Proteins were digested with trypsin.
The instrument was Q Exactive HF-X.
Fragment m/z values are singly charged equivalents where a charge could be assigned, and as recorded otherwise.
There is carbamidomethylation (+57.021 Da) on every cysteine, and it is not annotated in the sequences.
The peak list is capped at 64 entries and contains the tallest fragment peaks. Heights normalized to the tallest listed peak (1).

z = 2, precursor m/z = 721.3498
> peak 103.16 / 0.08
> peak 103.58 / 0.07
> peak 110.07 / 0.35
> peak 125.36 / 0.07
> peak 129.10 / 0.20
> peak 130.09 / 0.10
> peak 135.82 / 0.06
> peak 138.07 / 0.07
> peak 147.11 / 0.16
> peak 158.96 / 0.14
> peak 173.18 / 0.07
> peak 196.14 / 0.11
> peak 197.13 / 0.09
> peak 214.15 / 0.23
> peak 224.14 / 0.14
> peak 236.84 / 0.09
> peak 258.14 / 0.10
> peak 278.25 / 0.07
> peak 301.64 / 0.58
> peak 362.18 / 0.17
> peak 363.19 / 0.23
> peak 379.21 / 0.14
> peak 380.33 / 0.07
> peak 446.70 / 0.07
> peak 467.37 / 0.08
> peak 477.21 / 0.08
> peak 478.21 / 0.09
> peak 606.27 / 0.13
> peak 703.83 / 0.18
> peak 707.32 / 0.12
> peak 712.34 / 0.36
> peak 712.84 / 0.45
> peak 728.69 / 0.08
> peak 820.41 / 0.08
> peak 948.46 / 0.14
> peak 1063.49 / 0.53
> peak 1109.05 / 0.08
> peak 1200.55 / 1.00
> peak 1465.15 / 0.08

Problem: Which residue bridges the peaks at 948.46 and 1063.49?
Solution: A gap of 115.03 fits aspartate (D), residue mass 115.03.

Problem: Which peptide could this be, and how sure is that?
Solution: QIHDQLTQDSEK (very strong, 99%)

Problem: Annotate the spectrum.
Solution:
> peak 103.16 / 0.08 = none
> peak 103.58 / 0.07 = none
> peak 110.07 / 0.35 = immonium H
> peak 125.36 / 0.07 = none
> peak 129.10 / 0.20 = y1-H2O
> peak 130.09 / 0.10 = y1-NH3
> peak 135.82 / 0.06 = none
> peak 138.07 / 0.07 = none
> peak 147.11 / 0.16 = y1
> peak 158.96 / 0.14 = none
> peak 173.18 / 0.07 = none
> peak 196.14 / 0.11 = none
> peak 197.13 / 0.09 = none
> peak 214.15 / 0.23 = a2
> peak 224.14 / 0.14 = b2-H2O
> peak 236.84 / 0.09 = none
> peak 258.14 / 0.10 = y2-H2O
> peak 278.25 / 0.07 = none
> peak 301.64 / 0.58 = none
> peak 362.18 / 0.17 = b3-NH3
> peak 363.19 / 0.23 = y3
> peak 379.21 / 0.14 = b3
> peak 380.33 / 0.07 = none
> peak 446.70 / 0.07 = none
> peak 467.37 / 0.08 = none
> peak 477.21 / 0.08 = b4-NH3
> peak 478.21 / 0.09 = y4
> peak 606.27 / 0.13 = y5
> peak 703.83 / 0.18 = none
> peak 707.32 / 0.12 = y6
> peak 712.34 / 0.36 = precursor-H2O^2+
> peak 712.84 / 0.45 = precursor-NH3^2+
> peak 728.69 / 0.08 = none
> peak 820.41 / 0.08 = none
> peak 948.46 / 0.14 = y8
> peak 1063.49 / 0.53 = y9
> peak 1109.05 / 0.08 = none
> peak 1200.55 / 1.00 = y10
> peak 1465.15 / 0.08 = none

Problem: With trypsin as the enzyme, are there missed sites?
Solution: None.

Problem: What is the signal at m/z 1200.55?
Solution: m/z 1200.55 is y10: the last 10 residues (HDQLTQDSEK), charge 1+.

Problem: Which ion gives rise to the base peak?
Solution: m/z 1200.55 represents y10, namely the last 10 residues (HDQLTQDSEK), charge 1+.